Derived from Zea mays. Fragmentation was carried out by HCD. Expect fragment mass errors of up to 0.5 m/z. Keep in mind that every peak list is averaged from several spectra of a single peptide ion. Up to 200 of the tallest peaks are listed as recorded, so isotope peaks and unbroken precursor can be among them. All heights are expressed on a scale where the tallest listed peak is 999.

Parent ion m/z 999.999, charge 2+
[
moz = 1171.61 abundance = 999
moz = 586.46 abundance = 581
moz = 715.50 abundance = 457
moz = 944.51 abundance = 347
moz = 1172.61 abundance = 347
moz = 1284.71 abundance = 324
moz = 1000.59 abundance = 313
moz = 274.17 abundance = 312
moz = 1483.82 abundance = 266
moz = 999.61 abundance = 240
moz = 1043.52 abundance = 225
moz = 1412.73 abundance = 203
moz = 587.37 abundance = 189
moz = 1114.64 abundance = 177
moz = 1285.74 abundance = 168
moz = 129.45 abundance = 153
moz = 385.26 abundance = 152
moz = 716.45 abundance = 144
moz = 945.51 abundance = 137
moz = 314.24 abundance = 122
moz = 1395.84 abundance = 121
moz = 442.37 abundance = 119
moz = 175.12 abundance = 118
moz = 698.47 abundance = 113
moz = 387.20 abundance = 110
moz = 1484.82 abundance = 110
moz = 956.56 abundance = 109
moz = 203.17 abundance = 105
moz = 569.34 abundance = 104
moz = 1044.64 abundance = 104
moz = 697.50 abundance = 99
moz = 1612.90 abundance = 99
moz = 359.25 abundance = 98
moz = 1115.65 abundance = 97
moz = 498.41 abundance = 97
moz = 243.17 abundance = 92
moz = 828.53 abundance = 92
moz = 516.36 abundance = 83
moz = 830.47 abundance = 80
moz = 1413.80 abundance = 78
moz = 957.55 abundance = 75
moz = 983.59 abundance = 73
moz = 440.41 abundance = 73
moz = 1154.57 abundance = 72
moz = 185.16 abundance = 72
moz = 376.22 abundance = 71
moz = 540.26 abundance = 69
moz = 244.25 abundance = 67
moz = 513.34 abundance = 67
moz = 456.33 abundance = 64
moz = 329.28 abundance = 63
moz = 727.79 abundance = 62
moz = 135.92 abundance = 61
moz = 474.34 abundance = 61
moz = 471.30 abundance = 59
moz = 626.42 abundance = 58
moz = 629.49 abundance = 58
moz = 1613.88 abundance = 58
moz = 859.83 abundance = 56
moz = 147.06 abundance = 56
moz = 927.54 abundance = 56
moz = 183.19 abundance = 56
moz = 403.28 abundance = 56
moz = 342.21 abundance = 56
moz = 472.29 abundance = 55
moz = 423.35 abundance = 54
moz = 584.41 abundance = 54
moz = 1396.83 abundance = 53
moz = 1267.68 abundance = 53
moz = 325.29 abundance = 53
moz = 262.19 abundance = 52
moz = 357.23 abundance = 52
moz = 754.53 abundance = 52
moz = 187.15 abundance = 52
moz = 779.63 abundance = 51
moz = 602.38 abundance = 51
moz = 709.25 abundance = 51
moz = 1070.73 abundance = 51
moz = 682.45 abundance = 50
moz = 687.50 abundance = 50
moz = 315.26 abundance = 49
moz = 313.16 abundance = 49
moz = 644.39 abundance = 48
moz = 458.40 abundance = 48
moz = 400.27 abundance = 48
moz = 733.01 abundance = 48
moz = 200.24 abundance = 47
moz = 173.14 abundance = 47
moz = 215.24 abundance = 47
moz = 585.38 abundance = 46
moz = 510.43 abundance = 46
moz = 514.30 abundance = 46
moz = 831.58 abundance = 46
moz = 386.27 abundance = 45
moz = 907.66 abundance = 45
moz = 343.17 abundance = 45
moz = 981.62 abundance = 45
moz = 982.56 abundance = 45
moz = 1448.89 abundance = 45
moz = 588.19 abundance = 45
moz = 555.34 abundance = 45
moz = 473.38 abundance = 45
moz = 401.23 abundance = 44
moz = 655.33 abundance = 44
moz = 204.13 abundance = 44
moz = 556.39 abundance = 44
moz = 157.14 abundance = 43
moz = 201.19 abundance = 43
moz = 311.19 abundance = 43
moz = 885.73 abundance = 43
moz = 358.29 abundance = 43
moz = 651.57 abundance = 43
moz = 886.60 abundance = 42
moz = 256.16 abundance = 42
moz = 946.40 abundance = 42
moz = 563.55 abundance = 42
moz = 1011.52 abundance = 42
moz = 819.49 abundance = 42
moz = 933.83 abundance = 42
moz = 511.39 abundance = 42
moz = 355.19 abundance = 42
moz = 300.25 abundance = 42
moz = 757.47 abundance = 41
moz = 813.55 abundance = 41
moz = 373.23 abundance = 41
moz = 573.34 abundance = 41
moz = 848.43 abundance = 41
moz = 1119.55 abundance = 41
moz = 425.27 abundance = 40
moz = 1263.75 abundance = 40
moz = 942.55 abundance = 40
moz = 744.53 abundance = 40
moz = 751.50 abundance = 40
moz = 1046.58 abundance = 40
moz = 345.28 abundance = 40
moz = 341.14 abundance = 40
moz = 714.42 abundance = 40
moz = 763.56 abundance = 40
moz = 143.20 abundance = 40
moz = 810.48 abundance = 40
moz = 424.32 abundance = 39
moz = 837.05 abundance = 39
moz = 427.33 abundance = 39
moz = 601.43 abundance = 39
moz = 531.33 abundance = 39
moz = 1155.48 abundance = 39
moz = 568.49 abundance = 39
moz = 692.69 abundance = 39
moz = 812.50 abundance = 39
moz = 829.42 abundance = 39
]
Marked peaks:
262.19 → y2 +SR
376.22 → y3 +N
830.47 → y7
944.51 → y8 +N
1043.52 → y9 +V
1114.64 → y10 +A
1171.61 → y11 +G
1284.71 → y12 +L
1412.73 → y13 +Q
1483.82 → y14 +A
1612.90 → y15 +E
203.17 → b2 +MA
274.17 → b3 +A
387.20 → b4 +L
516.36 → b5 +E
587.37 → b6 +A
828.53 → b8 +QL
956.56 → b10 +GA
157.14 → y1-H2O
471.30 → y4-H2O
812.50 → y7-H2O
1154.57 → y11-NH3
185.16 → b2-H2O
256.16 → b3-H2O
498.41 → b5-H2O
810.48 → b8-H2O
687.50 → a7
175.12 → a2 or y1
359.25 → a4 or y3-NH3
569.34 → b6-H2O or y5-NH3
586.46 → y5 or y11++
697.50 → y6-H2O or b7-H2O
698.47 → b7-NH3 or y6-NH3
715.50 → y6 or b7
1395.84 → y13-NH3 or b14-H2O
588.19 → b6 13C
829.42 → b8 13C
831.58 → y7 13C
945.51 → y8 13C
957.55 → b10 13C
1044.64 → y9 13C
1115.65 → y10 13C
1155.48 → y11-NH3 13C
1172.61 → y11 13C
1285.74 → y12 13C
1484.82 → y14 13C
1613.88 → y15 13C
Best hit: MAALEAQLGAVNDEPINSR
Probability: 99%
Modifications: none | Monoisotopic mass: 1997.9840 Da | Share of listed intensity explained: 55% | Bond coverage: 13 of 18